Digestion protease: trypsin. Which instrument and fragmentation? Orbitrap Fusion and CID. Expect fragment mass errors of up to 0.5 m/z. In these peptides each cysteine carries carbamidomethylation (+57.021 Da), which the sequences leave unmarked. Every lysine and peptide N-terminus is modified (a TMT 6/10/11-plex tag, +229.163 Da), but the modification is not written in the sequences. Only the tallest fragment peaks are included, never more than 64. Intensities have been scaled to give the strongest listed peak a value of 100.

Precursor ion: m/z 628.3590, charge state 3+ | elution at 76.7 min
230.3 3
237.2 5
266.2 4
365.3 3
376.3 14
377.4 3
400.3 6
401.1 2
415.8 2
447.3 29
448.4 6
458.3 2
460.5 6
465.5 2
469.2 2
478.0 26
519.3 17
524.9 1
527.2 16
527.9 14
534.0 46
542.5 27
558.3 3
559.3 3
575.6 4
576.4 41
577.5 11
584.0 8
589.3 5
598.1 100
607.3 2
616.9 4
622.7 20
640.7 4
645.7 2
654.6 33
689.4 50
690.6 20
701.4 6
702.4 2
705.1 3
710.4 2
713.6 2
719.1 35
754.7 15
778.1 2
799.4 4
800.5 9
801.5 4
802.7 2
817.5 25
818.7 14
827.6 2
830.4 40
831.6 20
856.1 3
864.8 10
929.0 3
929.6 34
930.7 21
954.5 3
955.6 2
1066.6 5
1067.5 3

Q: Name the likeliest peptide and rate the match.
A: VETAAEVHQLEAK (0.99)

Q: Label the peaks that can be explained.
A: b9++ 598.1; y4+ 689.4; b8++ 534.0; y3+ 576.4; b6+ 830.4; b11++ 719.1; b7+ 929.6; b10++ 654.6; y2+ 447.3; y6++ 478.0; y5+ 817.5; b7+ M+1 930.7; precursor-H2O+++ 622.7; b6+ M+1 831.6; y4+ M+1 690.6; y7++ 527.2; b12++ 754.7; y1+ 376.3; y5+ M+1 818.7; y3+ M+1 577.5; y5-NH3+ 800.5; b5+ 701.4; y2+ M+1 448.4; b8+ 1066.6; y5-H2O+ 799.4; y5-NH3+ M+1 801.5; y6+ 954.5; y3-H2O+ 558.3; b8+ M+1 1067.5; y1+ M+1 377.4; y6+ M+1 955.6; y11++ 713.6; b2+ 458.3; y12++ 778.1; b5+ M+1 702.4

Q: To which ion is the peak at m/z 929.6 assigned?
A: m/z 929.6 is b7+: the first 7 residues (VETAAEV), charge 1+.

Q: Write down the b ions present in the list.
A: b2, b5, b6, b7, b8, b9, b10, b11 and b12.